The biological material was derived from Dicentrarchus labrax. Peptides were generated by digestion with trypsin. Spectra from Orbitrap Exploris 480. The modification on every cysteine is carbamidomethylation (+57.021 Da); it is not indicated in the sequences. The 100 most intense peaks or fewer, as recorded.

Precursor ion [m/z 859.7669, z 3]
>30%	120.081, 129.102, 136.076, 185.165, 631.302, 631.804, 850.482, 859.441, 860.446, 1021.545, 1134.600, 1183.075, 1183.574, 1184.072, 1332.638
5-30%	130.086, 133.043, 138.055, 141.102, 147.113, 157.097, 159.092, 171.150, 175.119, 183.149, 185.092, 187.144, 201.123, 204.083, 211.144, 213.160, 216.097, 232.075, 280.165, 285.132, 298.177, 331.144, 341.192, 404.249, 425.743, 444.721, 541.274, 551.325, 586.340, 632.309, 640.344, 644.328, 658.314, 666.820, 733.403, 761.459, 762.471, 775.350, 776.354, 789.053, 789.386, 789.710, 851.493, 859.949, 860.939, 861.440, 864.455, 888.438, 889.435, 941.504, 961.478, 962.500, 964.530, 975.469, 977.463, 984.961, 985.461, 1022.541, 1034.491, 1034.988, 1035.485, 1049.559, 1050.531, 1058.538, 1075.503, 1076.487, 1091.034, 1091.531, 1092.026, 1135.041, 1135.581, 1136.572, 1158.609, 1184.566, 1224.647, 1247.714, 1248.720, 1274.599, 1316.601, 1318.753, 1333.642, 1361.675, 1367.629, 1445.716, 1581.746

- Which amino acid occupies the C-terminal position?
  Lysine, K.

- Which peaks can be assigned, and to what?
  120.081 [imm. F], 129.102 [y1-H2O+], 130.086 [y1-NH3+], 133.043 [imm. C(cam)], 147.113 [y1+], 185.165 [a2+], 213.160 [b2+], 280.165 [PSL-H2O internal], 298.177 [PSL internal], 404.249 [y4+], 551.325 [y5+], 761.459 [y7+], 789.053 [y21+++], 789.386 [y21+++ 13C], 984.961 [y17++], 985.461 [y17++ 13C], 1034.491 [y18++], 1034.988 [y18++ 13C], 1035.485 [y18++ 13C2], 1049.559 [y9+], 1091.034 [y19++], 1091.531 [y19++ 13C], 1092.026 [y19++ 13C2], 1183.075 [y21++], 1183.574 [y21++ 13C], 1184.072 [y21++ 13C2], 1184.566 [y21++ 13C3]

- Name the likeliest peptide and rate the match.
  IVPSLVEDRTDSTDCQPLFSGLK [0.99]
Probable co-eluting peptide: HFATFGNLSTNAAILGNPLVAEHGK [z=3] - 341.192 [y3+], 541.274 [y5+], 640.344 [y6+], 850.482 [y8+], 888.438 [b8+], 964.530 [y9+], 975.469 [b9+], 1021.545 [y10+], 1247.714 [y12+], 1318.753 [y13+], 1332.638 [b13+], 1445.716 [b14+]